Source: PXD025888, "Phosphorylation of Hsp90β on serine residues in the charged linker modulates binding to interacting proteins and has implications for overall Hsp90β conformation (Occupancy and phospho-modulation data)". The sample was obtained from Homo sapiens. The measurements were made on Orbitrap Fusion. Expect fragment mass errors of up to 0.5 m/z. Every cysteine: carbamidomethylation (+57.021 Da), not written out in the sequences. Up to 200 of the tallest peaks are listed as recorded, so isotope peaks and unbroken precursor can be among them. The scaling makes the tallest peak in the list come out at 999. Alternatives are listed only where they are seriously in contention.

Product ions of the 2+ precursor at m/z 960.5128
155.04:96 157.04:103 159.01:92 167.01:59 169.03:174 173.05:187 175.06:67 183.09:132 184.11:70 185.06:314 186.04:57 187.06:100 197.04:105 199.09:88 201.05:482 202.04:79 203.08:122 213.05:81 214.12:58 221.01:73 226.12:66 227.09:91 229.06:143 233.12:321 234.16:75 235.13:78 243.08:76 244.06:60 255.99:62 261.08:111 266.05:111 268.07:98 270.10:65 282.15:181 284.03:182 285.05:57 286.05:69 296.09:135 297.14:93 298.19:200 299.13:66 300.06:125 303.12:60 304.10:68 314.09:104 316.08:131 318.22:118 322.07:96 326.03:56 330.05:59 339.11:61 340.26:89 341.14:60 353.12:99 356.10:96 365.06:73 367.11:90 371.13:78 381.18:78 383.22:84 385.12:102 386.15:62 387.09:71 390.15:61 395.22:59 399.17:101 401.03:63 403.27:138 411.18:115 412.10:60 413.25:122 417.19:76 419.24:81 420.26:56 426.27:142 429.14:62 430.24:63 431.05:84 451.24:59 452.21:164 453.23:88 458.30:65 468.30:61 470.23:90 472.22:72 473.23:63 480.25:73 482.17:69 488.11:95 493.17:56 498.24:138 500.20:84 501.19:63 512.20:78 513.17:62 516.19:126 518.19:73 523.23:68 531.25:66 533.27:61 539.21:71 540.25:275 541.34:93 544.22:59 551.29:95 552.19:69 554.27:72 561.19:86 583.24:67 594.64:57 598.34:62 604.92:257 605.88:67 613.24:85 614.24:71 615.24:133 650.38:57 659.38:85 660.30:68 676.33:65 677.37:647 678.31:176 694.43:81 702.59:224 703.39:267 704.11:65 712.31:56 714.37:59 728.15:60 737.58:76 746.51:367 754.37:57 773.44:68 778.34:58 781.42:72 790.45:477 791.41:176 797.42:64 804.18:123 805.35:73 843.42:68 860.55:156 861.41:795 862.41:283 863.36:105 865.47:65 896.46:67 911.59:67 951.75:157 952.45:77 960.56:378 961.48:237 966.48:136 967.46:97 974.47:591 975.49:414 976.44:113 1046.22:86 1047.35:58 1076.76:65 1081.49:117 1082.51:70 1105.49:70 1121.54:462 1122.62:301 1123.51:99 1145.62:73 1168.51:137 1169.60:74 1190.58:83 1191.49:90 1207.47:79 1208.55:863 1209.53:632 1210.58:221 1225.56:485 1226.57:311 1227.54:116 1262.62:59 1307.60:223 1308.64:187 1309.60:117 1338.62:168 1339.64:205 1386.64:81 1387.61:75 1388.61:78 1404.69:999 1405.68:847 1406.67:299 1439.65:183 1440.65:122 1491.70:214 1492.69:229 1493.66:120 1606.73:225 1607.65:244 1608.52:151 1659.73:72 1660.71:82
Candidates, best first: {"EAIDSPVSFLALHNQIR[+10.0083]": "secure"}
Mods: a heavy SILAC label on R17
Elemental formula: C79[13C]6H136N20[15N]4O26
Error: -1.6 ppm
Protein match: Regulator of nonsense transcripts 1 (UPF1, Q92900)
Species: Homo sapiens
Measured neutral mass: 1919.011 Da
Marked peaks: 167.01 [y1-H2O], 173.05 [a2], 183.09 [b2-H2O], 185.06 [y1], 201.05 [b2], 286.05 [a3], 296.09 [b3-H2O], 298.19 [y2], 314.09 [b3], 411.18 [b4-H2O], 426.27 [y3], 429.14 [b4], 488.11 [a5 or y8^2+], 498.24 [b5-H2O], 516.19 [b5], 523.23 [y4-NH3], 540.25 [y4], 541.34 [y4 isotope], 604.92 [y10^2+], 613.24 [b6], 659.38 [y5-H2O], 677.37 [y5], 678.31 [y5 isotope], 712.31 [b7], 746.51 [y13^2+], 773.44 [y6-NH3], 790.45 [y6], 791.41 [y6 isotope], 843.42 [y7-H2O], 860.55 [y15^2+], 861.41 [y7], 862.41 [y7 isotope], 974.47 [y8], 975.49 [y8 isotope], 1121.54 [y9], 1122.62 [y9 isotope], 1190.58 [y10-H2O], 1208.55 [y10], 1209.53 [y10 isotope], 1225.56 [b12-H2O], 1226.57 [b12-H2O isotope], 1307.60 [y11], 1308.64 [y11 isotope], 1404.69 [y12], 1405.68 [y12 isotope], 1491.70 [y13], 1492.69 [y13 isotope], 1606.73 [y14], 1607.65 [y14 isotope]